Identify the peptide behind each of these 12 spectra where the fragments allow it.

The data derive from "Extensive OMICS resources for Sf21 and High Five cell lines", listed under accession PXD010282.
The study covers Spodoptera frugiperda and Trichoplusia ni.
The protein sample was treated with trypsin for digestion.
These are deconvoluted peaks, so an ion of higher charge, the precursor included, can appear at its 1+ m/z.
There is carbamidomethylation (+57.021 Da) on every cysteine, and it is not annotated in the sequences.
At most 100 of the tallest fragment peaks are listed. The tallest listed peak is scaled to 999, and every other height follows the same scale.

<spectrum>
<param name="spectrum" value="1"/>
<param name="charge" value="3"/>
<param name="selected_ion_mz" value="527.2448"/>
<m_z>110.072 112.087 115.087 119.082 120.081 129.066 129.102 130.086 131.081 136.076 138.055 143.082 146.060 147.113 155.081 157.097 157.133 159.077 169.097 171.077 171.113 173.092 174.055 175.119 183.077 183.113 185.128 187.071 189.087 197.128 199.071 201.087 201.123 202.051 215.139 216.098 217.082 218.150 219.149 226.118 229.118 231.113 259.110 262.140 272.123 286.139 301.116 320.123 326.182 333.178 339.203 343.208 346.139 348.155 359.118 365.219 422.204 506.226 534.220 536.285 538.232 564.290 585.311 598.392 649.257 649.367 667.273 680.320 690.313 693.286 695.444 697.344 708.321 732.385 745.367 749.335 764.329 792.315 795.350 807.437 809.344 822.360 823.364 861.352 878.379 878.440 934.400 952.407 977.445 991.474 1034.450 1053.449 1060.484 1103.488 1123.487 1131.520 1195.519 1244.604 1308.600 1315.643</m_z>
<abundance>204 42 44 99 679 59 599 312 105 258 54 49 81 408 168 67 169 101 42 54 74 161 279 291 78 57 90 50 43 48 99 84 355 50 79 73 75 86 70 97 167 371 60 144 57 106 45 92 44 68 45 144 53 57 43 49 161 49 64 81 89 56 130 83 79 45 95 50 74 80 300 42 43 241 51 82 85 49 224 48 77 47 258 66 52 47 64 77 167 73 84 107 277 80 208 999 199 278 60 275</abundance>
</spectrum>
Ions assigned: {"y1": 175.119, "y5": 749.335, "y6": 878.379, "y7": 977.445, "y9": 1195.519, "y10": 1308.600, "b2": 201.087, "b3": 272.123, "y6-NH3": 861.352, "y8-CH4SO": 1060.484, "y9-CH4SO": 1131.520, "y10-CH4SO": 1244.604, "y11-CH4SO": 1315.643, "b2-H2O": 183.077, "a2": 173.092, "immonium R-NH3": 112.087}
Matches:
1. EAALAM(+15.99)VEEECRR	very likely, 90%
Calculated monoisotopic mass: 1578.7130 Da; Mass error: -0.3 ppm

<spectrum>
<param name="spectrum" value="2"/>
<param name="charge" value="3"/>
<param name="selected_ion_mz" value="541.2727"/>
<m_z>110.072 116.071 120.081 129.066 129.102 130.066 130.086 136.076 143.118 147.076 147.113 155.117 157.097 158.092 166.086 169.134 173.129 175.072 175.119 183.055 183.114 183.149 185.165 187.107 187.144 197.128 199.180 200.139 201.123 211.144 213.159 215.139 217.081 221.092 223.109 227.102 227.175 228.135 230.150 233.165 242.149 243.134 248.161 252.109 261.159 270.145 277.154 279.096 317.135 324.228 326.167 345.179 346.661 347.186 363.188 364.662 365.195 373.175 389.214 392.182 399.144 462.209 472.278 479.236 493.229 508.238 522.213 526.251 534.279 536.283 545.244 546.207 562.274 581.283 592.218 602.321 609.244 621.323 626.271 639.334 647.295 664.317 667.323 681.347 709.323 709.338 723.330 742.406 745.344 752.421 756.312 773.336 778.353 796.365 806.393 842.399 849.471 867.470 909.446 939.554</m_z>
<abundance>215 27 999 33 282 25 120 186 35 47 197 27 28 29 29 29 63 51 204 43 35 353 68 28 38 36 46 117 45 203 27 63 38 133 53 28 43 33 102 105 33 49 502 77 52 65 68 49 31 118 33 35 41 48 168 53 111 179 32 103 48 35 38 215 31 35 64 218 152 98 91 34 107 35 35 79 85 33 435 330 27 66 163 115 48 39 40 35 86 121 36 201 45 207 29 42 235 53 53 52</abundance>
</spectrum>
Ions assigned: {"y1": 147.113, "y2": 248.161, "y3": 363.188, "y4": 526.251, "y5": 639.334, "y6": 752.421, "y7": 849.471, "b2": 228.135, "b3": 365.195, "b4": 479.236, "b5": 626.271, "b6": 773.336, "y1-H2O": 129.102, "y1-NH3": 130.086, "y2-H2O": 230.150, "y2-NH3 2+": 116.071, "y3-H2O": 345.179, "y4-H2O": 508.238, "y5-H2O": 621.323, "b3-H2O": 347.186, "b4-NH3": 462.209, "b5-CH4SO": 562.274, "b5-NH3": 609.244, "b6-CH4SO": 709.338, "b6-NH3": 756.312, "b7-CH4SO": 806.393, "a2": 200.139, "a6": 745.344, "internal PI-CO": 183.149, "internal IL-CO": 199.180, "internal PI": 211.144, "internal DT": 217.081, "internal IL": 227.175, "internal HN": 252.109, "internal LY": 277.154, "internal YD": 279.096, "internal PIL": 324.228, "internal LYD": 392.182, "internal HNM(+15.99)": 399.144, "internal LYDT": 493.229, "internal PILYD": 602.321, "immonium H": 110.072, "immonium F": 120.081, "immonium Y": 136.076}
Matches:
1. NIHNM(+15.99)FPILYDTK	near certain, 99%
Calculated monoisotopic mass: 1620.7970 Da; Mass error: -0.5 ppm

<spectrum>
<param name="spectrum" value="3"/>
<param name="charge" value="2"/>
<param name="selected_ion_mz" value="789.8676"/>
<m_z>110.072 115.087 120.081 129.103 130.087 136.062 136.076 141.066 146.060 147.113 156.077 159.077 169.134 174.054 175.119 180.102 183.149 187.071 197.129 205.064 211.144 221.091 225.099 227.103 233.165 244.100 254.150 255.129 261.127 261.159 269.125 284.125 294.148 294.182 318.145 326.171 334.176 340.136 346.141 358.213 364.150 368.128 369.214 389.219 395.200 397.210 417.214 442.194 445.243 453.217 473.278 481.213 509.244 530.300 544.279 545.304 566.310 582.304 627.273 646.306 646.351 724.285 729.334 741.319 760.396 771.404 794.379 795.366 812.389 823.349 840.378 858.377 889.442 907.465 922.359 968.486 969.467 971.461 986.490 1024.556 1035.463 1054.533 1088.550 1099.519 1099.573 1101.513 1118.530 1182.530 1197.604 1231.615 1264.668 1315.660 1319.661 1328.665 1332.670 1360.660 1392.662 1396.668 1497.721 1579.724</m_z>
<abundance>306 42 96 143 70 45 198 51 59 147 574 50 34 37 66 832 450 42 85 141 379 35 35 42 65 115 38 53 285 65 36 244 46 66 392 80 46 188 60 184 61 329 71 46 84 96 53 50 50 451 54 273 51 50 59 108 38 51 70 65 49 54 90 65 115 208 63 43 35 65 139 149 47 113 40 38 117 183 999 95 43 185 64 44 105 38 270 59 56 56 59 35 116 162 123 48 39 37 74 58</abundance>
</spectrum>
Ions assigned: {"y1": 147.113, "y2": 294.148, "y3": 395.200, "y4": 509.244, "y5": 646.306, "y7": 922.359, "y8": 1035.463, "y9": 1182.530, "y11": 1392.662, "b2": 187.071, "b3": 284.125, "b4": 397.210, "b5": 544.279, "y1-H2O": 129.103, "y1-NH3": 130.087, "y4-CH4SO": 445.243, "y5-CH4SO": 582.304, "y6-CH4SO": 729.334, "y7-CH4SO": 858.377, "y8-CH4SO": 971.461, "y9-CH4SO": 1118.530, "y10-CH4SO": 1231.615, "y11-CH4SO": 1328.665, "a2": 159.077, "a4": 369.214, "immonium H": 110.072, "immonium F": 120.081}
Matches:
1. ADPLFLEM(+15.99)HNTM(+15.99)K	very likely, 90%
Calculated monoisotopic mass: 1577.7218 Da; Mass error: -0.7 ppm

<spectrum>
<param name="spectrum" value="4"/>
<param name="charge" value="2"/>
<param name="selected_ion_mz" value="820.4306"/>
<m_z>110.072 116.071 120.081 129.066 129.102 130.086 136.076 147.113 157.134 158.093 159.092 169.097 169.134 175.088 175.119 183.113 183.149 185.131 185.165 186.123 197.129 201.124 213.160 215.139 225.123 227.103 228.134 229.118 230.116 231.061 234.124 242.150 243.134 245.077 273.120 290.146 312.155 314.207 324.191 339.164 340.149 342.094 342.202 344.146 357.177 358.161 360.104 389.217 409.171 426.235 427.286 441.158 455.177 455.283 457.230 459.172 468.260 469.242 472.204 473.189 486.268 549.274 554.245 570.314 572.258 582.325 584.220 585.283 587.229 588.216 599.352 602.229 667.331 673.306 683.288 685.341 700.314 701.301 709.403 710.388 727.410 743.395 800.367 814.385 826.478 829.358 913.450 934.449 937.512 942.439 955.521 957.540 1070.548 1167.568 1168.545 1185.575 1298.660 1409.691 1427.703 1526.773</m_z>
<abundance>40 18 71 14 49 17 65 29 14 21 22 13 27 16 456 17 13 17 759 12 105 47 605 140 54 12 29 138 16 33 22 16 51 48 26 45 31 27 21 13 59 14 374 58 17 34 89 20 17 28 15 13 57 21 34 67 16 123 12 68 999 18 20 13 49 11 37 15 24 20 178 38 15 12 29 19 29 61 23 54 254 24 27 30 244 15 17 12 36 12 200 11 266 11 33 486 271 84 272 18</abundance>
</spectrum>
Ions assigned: {"y1": 175.119, "y2": 290.146, "y3": 389.217, "y4": 486.268, "y5": 599.352, "y6": 727.410, "y7": 826.478, "y8": 955.521, "y9": 1070.548, "y10": 1185.575, "y11": 1298.660, "y12": 1427.703, "y13": 1526.773, "b2": 213.160, "b3": 342.202, "b4": 455.283, "b5": 570.314, "b6": 685.341, "b7": 814.385, "b8": 913.450, "y1-NH3": 158.093, "y2-NH3": 273.120, "y4-H2O": 468.260, "y4-NH3": 469.242, "y5-NH3": 582.325, "y6-H2O": 709.403, "y6-NH3": 710.388, "y8-H2O": 937.512, "y10-H2O": 1167.568, "y10-NH3": 1168.545, "y12-H2O": 1409.691, "b3-H2O": 324.191, "b6-H2O": 667.331, "a2": 185.165, "a3": 314.207, "internal PV-CO": 169.134, "internal PV": 197.129, "internal VE-CO": 201.124, "internal EI-CO": 215.139, "internal EI-H2O": 225.123, "internal VQ": 228.134, "internal VE": 229.118, "internal DD": 231.061, "internal QI": 242.150, "internal EI": 243.134, "internal DE": 245.077, "internal PVD": 312.155, "internal EID-H2O": 340.149, "internal DDE-H2O": 342.094, "internal IDD": 344.146, "internal EVQ": 357.177, "internal EID": 358.161, "internal DDE": 360.104, "internal VEID": 457.230, "internal DDEV": 459.172, "internal DEVQ": 472.204, "internal EIDD": 473.189}
Matches:
1. IVEIDDEVQIPVDR	near certain, 99%
Calculated monoisotopic mass: 1638.8465 Da; Mass error: +0.1 ppm

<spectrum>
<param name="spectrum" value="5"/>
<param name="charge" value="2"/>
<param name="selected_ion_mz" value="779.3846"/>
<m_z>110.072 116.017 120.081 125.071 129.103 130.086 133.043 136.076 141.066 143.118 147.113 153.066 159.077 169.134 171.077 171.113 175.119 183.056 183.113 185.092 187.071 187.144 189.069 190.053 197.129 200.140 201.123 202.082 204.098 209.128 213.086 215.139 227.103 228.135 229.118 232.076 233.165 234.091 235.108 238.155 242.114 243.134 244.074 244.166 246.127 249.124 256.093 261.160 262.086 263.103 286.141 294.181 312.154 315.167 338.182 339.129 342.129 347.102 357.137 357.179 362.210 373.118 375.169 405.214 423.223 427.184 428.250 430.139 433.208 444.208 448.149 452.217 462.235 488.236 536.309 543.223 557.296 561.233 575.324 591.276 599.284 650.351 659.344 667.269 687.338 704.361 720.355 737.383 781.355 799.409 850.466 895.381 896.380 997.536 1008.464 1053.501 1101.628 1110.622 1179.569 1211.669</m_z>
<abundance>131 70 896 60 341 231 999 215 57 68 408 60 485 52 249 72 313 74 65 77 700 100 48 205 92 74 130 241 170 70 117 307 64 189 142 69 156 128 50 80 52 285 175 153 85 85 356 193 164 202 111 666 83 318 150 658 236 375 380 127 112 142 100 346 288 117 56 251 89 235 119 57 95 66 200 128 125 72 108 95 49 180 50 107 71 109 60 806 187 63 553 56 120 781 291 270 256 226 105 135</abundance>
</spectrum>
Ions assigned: {"y1": 147.113, "y2": 294.181, "y3": 423.223, "y4": 536.309, "y5": 650.351, "y6": 737.383, "y7": 850.466, "y8": 997.536, "y9": 1110.622, "y10": 1211.669, "b2": 187.071, "b3": 347.102, "b4": 448.149, "b5": 561.233, "y1-H2O": 129.103, "y1-NH3": 130.086, "y3-H2O": 405.214, "y6-NH3": 720.355, "b4-H2O": 430.139, "b5-H2O": 543.223, "a2": 159.077, "internal ISN": 315.167, "internal NLE": 357.179, "internal TLF": 362.210, "internal CTL": 375.169, "internal ISNL": 428.250, "internal SNLE": 444.208, "internal FISN": 462.235, "immonium F": 120.081, "immonium C(cam)": 133.043}
Matches:
1. DACTLFISNLEFK	near certain, 99%
Calculated monoisotopic mass: 1556.7545 Da; Mass error: +0.1 ppm

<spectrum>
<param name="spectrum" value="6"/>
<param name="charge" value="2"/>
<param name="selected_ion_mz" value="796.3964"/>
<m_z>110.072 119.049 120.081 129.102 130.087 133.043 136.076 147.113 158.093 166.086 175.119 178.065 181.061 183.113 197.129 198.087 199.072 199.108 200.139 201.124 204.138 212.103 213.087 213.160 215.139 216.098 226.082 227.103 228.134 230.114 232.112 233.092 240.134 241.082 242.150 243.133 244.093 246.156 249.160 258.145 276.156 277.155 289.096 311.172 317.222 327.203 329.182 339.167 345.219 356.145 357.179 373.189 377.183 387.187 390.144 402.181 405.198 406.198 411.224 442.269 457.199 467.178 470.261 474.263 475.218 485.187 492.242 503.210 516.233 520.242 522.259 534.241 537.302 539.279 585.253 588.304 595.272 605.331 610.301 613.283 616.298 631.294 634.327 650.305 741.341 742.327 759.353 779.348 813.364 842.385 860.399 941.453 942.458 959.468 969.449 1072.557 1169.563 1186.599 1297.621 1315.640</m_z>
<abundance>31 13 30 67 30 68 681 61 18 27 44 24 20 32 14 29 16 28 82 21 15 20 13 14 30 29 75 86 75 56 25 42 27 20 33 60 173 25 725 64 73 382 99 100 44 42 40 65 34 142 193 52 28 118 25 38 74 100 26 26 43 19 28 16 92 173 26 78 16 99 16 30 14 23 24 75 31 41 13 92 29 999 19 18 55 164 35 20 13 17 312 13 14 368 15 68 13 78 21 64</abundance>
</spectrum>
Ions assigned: {"y1": 147.113, "y2": 276.156, "y3": 405.198, "y4": 534.241, "y5": 631.294, "y6": 759.353, "y7": 860.399, "y8": 959.468, "y9": 1072.557, "y10": 1186.599, "y11": 1315.640, "b2": 277.155, "b3": 406.198, "b4": 520.242, "y1-H2O": 129.102, "y1-NH3": 130.087, "y2-H2O": 258.145, "y3-H2O": 387.187, "y4-H2O": 516.233, "y5-H2O": 613.283, "y6-H2O": 741.341, "y6-NH3": 742.327, "y7-H2O": 842.385, "y8-H2O": 941.453, "y11-H2O": 1297.621, "b4-NH3": 503.210, "b5-NH3": 616.298, "a2": 249.160, "a4": 492.242, "internal VT-H2O": 183.113, "internal PE-CO": 199.108, "internal NI-CO": 200.139, "internal VT": 201.124, "internal TQ-H2O": 212.103, "internal IV": 213.160, "internal LE-CO": 215.139, "internal EN-CO": 216.098, "internal EN-H2O": 226.082, "internal PE": 227.103, "internal NI": 228.134, "internal TQ": 230.114, "internal LE": 243.133, "internal EN": 244.093, "internal VTQ-H2O": 311.172, "internal NIV": 327.203, "internal VTQ": 329.182, "internal LEN-H2O": 339.167, "internal PEE": 356.145, "internal LEN": 357.179, "internal IVTQ": 442.269, "internal LENI": 470.261, "internal PEEE": 485.187, "immonium Y": 136.076, "y8-H2O isotope": 942.458}
Matches:
1. YLENIVTQPEEEK	near certain, 99%
Calculated monoisotopic mass: 1590.7777 Da; Mass error: +0.3 ppm

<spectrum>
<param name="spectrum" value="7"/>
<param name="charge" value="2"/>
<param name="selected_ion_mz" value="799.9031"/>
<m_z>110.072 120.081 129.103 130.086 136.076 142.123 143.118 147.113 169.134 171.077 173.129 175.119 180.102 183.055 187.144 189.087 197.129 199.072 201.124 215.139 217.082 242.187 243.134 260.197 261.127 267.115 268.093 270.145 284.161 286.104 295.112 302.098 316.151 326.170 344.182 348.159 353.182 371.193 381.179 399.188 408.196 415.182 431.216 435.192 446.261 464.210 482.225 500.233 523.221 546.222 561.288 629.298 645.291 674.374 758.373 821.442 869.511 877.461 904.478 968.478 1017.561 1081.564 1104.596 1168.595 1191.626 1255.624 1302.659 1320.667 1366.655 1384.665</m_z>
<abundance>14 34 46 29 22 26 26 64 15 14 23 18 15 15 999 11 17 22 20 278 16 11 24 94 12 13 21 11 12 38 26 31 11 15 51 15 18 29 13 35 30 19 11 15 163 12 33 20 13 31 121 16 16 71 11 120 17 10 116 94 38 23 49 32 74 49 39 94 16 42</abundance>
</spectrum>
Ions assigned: {"y1": 147.113, "y2": 260.197, "y4": 446.261, "y5": 561.288, "y6": 674.374, "y7": 821.442, "y8": 968.478, "y9": 1081.564, "y10": 1168.595, "y11": 1255.624, "y12": 1384.665, "b2": 215.139, "b3": 344.182, "b4": 431.216, "y1-H2O": 129.103, "y1-NH3": 130.086, "y2-H2O": 242.187, "y8-CH4SO": 904.478, "y9-CH4SO": 1017.561, "y10-CH4SO": 1104.596, "y11-CH4SO": 1191.626, "y12-CH4SO": 1320.667, "y12-H2O": 1366.655, "b2-H2O": 197.129, "b3-H2O": 326.170, "b5-H2O": 500.233, "a2": 187.144, "internal SI-CO": 173.129, "internal ES-CO": 189.087, "internal ES-H2O": 199.072, "internal SI": 201.124, "internal ES": 217.082, "internal IE": 243.134, "internal IM(+15.99)": 261.127, "internal M(+15.99)F-CO": 267.115, "internal M(+15.99)F": 295.112, "internal DGE": 302.098, "internal SIM(+15.99)": 348.159, "internal IM(+15.99)F": 408.196, "internal IDGE": 415.182, "internal SSIM(+15.99)": 435.192, "internal M(+15.99)FID": 523.221, "immonium F": 120.081}
Matches:
1. TIESSIM(+15.99)FIDGELK	near certain, 99%
Calculated monoisotopic mass: 1597.7909 Da; Mass error: +0.5 ppm

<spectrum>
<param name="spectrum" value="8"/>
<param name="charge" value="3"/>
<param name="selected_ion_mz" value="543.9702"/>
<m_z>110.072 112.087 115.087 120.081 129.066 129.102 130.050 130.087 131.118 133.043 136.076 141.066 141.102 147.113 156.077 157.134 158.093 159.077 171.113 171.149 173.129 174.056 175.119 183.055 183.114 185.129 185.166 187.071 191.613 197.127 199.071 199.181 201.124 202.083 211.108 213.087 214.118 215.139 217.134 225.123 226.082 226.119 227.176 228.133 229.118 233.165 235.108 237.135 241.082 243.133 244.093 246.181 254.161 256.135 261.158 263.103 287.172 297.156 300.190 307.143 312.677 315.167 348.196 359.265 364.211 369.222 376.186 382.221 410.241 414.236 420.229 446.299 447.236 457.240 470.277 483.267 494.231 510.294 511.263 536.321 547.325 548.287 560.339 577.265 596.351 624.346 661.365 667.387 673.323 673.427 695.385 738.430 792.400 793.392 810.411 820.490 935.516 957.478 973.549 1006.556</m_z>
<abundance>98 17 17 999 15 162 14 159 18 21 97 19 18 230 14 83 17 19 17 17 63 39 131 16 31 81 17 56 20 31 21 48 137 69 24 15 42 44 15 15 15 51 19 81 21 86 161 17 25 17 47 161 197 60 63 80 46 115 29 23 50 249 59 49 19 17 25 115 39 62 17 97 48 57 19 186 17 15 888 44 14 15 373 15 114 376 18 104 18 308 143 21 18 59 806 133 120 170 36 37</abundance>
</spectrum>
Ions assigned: {"y1": 147.113, "y2": 246.181, "y3": 359.265, "y4": 446.299, "y5": 560.339, "y6": 673.427, "y7": 820.490, "y8": 935.516, "y9": 1006.556, "b2": 254.161, "b3": 382.221, "b3 2+": 191.613, "b4": 511.263, "b4 2+": 256.135, "b5": 624.346, "b5 2+": 312.677, "b6": 695.385, "b6 2+": 348.196, "b7": 810.411, "b8": 957.478, "y1-H2O": 129.102, "y1-NH3": 130.087, "y4-NH3 2+": 215.139, "b2-NH3": 237.135, "b3-H2O": 364.211, "b4-NH3": 494.231, "b7-H2O": 792.400, "b7-NH3": 793.392, "a4": 483.267, "a5": 596.351, "a6": 667.387, "internal LA-CO": 157.134, "internal AD-CO": 159.077, "internal SL-CO": 173.129, "internal SL-H2O": 183.114, "internal LA": 185.129, "internal AD": 187.071, "internal SL": 201.124, "internal NS": 202.083, "internal EL-H2O": 225.123, "internal PQ": 226.119, "internal LN": 228.133, "internal FL-CO": 233.165, "internal DF-CO": 235.108, "internal EL": 243.133, "internal FL": 261.158, "internal DF": 263.103, "internal LNS-H2O": 297.156, "internal SLV": 300.190, "internal LNS": 315.167, "internal DFL": 376.186, "internal NSLV": 414.236, "immonium R-NH3": 112.087, "immonium F": 120.081}
Matches:
1. RPQELADFLNSLVK	near certain, 99%
Calculated monoisotopic mass: 1628.8886 Da; Mass error: +0.1 ppm

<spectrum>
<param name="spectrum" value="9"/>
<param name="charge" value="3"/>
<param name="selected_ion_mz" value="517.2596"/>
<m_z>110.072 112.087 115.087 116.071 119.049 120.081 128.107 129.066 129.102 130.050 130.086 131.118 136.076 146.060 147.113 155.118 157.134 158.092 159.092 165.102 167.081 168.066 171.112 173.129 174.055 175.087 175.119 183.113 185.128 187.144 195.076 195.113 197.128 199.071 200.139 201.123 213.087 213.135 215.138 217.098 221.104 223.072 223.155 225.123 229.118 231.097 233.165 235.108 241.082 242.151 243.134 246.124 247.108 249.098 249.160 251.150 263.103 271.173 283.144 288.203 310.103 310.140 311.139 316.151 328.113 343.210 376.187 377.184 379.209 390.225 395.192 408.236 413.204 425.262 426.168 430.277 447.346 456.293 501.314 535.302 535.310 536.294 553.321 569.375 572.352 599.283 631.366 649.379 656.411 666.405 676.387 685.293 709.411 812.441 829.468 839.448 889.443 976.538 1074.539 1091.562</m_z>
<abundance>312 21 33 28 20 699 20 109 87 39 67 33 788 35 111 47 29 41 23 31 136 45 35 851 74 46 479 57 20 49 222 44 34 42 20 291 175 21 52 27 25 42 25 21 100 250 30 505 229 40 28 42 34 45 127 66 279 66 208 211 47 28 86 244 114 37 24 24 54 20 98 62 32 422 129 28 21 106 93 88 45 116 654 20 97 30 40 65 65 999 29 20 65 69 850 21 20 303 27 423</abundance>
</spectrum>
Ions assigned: {"y1": 175.119, "y2": 288.203, "y3": 425.262, "y3 2+": 213.135, "y4": 553.321, "y5": 666.405, "y6": 829.468, "y7": 976.538, "y8": 1091.562, "y1-NH3": 158.092, "y2-NH3": 271.173, "y3-NH3": 408.236, "y4-H2O": 535.310, "y4-NH3": 536.294, "y5-NH3": 649.379, "y6-NH3": 812.441, "y8-NH3": 1074.539, "b2-H2O": 241.082, "b3-H2O": 328.113, "a2": 231.097, "internal SL-CO": 173.129, "internal SL-H2O": 183.113, "internal SL": 201.123, "internal HL-CO": 223.155, "internal LD": 229.118, "internal DF-CO": 235.108, "internal LQ": 242.151, "internal HL": 251.150, "internal DF": 263.103, "internal FY-CO": 283.144, "internal FY": 311.139, "internal SLD": 316.151, "internal LDF": 376.187, "internal LQH": 379.209, "internal DFY": 426.168, "immonium H": 110.072, "immonium R-NH3": 112.087, "immonium F": 120.081, "immonium Y": 136.076}
Matches:
1. EESLDFYLQHLR	near certain, 99%
Calculated monoisotopic mass: 1548.7573 Da; Mass error: -0.2 ppm

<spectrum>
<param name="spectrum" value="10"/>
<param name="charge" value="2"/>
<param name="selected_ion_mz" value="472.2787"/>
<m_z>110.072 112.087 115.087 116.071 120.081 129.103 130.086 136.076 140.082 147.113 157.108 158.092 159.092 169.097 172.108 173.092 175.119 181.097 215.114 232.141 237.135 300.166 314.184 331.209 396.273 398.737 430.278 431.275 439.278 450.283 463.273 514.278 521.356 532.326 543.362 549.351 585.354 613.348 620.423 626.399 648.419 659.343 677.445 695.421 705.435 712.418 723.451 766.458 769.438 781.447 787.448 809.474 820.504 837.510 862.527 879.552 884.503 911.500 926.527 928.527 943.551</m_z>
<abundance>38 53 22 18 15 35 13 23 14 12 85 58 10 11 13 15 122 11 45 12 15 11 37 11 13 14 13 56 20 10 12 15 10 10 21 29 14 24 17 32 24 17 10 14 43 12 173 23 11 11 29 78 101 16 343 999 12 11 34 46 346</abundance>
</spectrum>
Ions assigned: {"y1": 175.119, "y2": 232.141, "y3": 331.209, "y4": 430.278, "y5": 543.362, "y7": 787.448, "b4": 514.278, "b5": 613.348, "b6": 712.418, "b7": 769.438, "y1-H2O": 157.108, "y1-NH3": 158.092, "y2-NH3": 215.114, "y3-NH3": 314.184, "y6-CH4SO": 626.399, "y7-CH4SO": 723.451, "b2-NH3": 237.135, "b4-CH4SO": 450.283, "b5-CH4SO": 549.351, "b6-CH4SO": 648.419, "b7-CH4SO": 705.435, "a5": 585.354, "p-H2O 2+": 463.273, "p": 943.551, "immonium R-NH3": 112.087}
Matches:
1. RPM(+15.99)LVVGR	likely, 80%
2. RPM(+15.99)IVVGR	long shot, 10%
Mass alone cannot separate the I and L versions.

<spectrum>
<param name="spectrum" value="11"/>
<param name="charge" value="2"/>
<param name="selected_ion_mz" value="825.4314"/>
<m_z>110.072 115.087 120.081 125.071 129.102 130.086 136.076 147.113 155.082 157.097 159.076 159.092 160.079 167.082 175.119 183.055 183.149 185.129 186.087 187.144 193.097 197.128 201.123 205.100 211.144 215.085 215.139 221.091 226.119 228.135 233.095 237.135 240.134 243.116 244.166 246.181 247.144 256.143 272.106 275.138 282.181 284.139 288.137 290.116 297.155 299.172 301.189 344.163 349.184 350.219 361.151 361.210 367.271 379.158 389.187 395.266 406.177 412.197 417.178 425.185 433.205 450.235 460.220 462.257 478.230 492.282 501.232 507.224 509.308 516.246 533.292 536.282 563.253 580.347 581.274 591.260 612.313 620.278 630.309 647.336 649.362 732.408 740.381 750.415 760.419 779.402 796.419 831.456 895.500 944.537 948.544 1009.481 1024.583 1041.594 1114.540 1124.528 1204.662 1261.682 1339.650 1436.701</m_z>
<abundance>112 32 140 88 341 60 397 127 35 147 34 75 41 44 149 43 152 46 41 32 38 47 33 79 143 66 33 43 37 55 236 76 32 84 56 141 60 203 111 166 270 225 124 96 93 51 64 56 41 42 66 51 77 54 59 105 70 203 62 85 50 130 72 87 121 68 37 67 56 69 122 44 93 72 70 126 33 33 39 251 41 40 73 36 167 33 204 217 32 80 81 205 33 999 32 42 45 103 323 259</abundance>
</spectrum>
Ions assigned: {"y1": 147.113, "y2": 246.181, "y3": 361.210, "y4": 462.257, "y5": 533.292, "y6": 647.336, "y7": 760.419, "y8": 831.456, "y9": 944.537, "y10": 1041.594, "y11": 1204.662, "y12": 1261.682, "b2": 157.097, "b3": 288.137, "b4": 389.187, "y1-NH3": 130.086, "y6-NH3": 630.309, "b6-H2O": 591.260, "a2": 129.102, "internal MTG-H2O": 272.106, "internal PLA": 282.181, "internal MTG": 290.116, "internal AIN": 299.172, "internal PLAI": 395.266, "internal PLAIN": 509.308, "internal PLAINA": 580.347, "immonium Y": 136.076}
Matches:
1. GVMTGYPLAINATDVK	near certain, 99%
Calculated monoisotopic mass: 1648.8494 Da; Mass error: -0.7 ppm

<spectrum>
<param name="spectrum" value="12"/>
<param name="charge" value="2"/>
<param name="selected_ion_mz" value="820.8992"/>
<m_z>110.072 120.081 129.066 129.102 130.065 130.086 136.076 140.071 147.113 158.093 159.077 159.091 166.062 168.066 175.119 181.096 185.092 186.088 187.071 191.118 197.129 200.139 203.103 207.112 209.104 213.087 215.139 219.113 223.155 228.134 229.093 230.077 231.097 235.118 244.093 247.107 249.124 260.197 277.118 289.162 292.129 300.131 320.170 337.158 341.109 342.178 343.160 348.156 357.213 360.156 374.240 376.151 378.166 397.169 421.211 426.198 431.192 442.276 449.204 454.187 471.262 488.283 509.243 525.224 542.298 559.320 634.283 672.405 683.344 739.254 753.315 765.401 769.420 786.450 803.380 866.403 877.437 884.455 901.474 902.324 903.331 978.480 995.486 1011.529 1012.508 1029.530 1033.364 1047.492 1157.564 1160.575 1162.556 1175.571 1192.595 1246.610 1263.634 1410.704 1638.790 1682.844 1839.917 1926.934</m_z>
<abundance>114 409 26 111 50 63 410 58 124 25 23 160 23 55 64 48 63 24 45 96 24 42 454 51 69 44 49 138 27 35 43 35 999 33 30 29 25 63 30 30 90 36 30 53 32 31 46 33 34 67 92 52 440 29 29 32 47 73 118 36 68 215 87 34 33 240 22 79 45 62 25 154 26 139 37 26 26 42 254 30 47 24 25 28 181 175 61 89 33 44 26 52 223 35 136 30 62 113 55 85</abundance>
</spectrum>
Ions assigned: {"y1": 147.113, "y2": 260.197, "y3": 374.240, "y4": 488.283, "y5": 559.320, "y6": 672.405, "y7": 786.450, "y8": 901.474, "y9": 1029.530, "y10": 1192.595, "y11": 1263.634, "y12": 1410.704, "b2": 231.097, "b3": 378.166, "b4": 449.204, "y1-H2O": 129.102, "y1-NH3": 130.086, "y3-NH3": 357.213, "y5-NH3": 542.298, "y7-NH3": 769.420, "y8-NH3": 884.455, "y9-H2O": 1011.529, "y9-NH3": 1012.508, "y10-NH3": 1175.571, "y11-NH3": 1246.610, "b2-H2O": 213.087, "b3-H2O": 360.156, "b4-H2O": 431.192, "a2": 203.103, "a4": 421.211, "internal AN-CO": 158.093, "internal AN": 186.088, "internal FA-CO": 191.118, "internal NL-CO": 200.139, "internal FA": 219.113, "internal NL": 228.134, "internal NN": 229.093, "internal DN": 230.077, "internal QD": 244.093, "internal EF-CO": 249.124, "internal EF": 277.118, "internal YQ": 292.129, "internal ANN": 300.131, "internal NNL": 342.178, "internal DNL": 343.160, "internal EFA": 348.156, "immonium F": 120.081, "immonium Y": 136.076}
Matches:
1. TEFAYQDNLANNLK	near certain, 99%
Calculated monoisotopic mass: 1639.7842 Da; Mass error: -0.2 ppm